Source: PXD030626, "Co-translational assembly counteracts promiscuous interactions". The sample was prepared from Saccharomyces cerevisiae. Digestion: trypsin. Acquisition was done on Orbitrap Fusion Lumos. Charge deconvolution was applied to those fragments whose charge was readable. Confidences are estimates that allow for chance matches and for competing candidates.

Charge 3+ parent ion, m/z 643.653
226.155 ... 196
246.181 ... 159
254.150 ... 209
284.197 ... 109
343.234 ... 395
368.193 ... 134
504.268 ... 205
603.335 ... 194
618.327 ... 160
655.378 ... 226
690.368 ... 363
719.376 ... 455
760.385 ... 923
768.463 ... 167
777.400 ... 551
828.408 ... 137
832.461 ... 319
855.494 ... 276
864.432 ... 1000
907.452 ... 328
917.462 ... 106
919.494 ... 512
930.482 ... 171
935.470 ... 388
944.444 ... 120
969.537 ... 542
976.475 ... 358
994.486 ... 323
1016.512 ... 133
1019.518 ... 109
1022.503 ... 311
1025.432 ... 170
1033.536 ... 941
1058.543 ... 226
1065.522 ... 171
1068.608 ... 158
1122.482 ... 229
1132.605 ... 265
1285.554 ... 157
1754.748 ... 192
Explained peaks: 246.181 is y2; 504.268 is y4; 603.335 is y5; 690.368 is y6; 760.385 is b8; 777.400 is y7; 864.432 is y8; 907.452 is b9; 917.462 is y9-H2O; 935.470 is y9; 976.475 is b10-H2O; 994.486 is b10; 1022.503 is y10; 1065.522 is b11
Proposed peptide: KLGGTTSDFSASSSVEEVK
Probability correct: 0.99
Mods: none
Molecular formula: C81H133N21O33
Calculated mass: 1927.9375 Da
Explained intensity: 45%
Backbone bonds with an ion: 9 of 18
Organism: Saccharomyces cerevisiae
Measured neutral mass: 1927.937 Da